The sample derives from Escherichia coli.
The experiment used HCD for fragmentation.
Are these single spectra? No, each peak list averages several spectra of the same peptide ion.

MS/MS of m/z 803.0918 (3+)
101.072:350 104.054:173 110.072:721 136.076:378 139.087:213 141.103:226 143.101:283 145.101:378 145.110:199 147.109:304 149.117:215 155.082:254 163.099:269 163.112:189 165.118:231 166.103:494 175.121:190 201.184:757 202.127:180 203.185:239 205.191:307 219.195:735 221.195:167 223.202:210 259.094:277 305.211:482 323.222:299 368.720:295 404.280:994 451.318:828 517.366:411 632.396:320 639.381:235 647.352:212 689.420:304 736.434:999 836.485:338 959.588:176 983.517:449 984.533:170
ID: [iTRAQ8plex]-VIN[Deamidated]GFM[Oxidation]IQGGGFEPGMK[iTRAQ8plex] (confident, 99%)
Molecular formula: C94[13C]14H171N25[15N]2O30S2
Intensity explained: 44%
Backbone bonds with an ion: 9 of 16
From protein: Peptidyl-prolyl cis-trans isomerase B (ppiB, P23869)
Peak labels: 101.072 = imm. Q; 104.054 = imm. M; 305.211 = intact tag; 368.720 = y(4)²⁺; 404.280 = b(1); 451.318 = y(1); 517.366 = b(2); 632.396 = b(3); 639.381 = y(3); 689.420 = b(4); 736.434 = y(4); 836.485 = b(5); 983.517 = b(6); 984.533 = b(6) 13C